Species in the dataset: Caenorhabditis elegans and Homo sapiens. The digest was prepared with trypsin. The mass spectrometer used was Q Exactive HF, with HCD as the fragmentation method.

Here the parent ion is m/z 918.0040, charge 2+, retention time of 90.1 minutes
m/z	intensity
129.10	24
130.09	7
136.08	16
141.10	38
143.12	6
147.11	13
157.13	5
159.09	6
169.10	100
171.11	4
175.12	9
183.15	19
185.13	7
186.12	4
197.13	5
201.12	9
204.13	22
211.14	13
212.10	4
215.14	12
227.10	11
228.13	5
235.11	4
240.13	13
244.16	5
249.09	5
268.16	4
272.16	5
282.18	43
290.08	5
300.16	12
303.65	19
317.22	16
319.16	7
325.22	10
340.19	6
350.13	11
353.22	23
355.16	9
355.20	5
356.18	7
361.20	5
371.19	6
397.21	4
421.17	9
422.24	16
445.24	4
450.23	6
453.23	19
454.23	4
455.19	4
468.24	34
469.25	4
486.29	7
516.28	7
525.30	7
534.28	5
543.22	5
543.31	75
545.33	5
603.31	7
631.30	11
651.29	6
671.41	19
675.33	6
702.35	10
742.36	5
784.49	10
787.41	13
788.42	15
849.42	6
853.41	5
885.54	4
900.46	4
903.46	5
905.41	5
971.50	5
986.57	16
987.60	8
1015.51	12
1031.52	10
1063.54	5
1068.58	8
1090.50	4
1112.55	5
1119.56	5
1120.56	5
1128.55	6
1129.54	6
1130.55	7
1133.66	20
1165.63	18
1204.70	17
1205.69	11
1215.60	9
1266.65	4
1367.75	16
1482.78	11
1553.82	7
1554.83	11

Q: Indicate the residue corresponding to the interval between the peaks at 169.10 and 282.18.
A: The peaks are 113.08 apart, matching leucine or isoleucine (L/I) with residue mass 113.08.

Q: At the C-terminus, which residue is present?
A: Lysine (K).

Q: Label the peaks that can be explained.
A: y1-H2O at 129.10, y1-NH3 at 130.09, imm(Y) at 136.08, a2 at 141.10, internal LG-CO at 143.12, y1 at 147.11, internal AI-CO at 157.13, b2 at 169.10, internal LG at 171.11, internal AI at 185.13, y2-H2O at 186.12, internal TL-H2O at 197.13, y2 at 204.13, internal TL at 215.14, internal PE at 227.10, internal YA at 235.11, b3 at 282.18, internal IAD at 300.16, y3 at 317.22, a4 at 325.22, internal PEL at 340.19, internal ADY at 350.13, b4 at 353.22, internal AIAD at 371.19, internal PELG at 397.21, internal ADYA at 421.17, b5-H2O at 450.23, b5 at 468.24, y5-H2O at 525.30, y5 at 543.31, a6 at 603.31, b6 at 631.30, y6 at 671.41, b7 at 702.35, y7 at 784.49, b8 at 849.42, y8 at 885.54, y9 at 986.57, y10 at 1133.66, y11 at 1204.70, y12 at 1367.75, y13 at 1482.78, y14 at 1553.82, y14 isotope at 1554.83

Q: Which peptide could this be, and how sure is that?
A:
* PAIADYAFTTLKPELGK	confident

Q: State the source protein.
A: GTP-binding protein 10 (GTPBP10, A4D1E9, Homo sapiens), residues 173 to 189.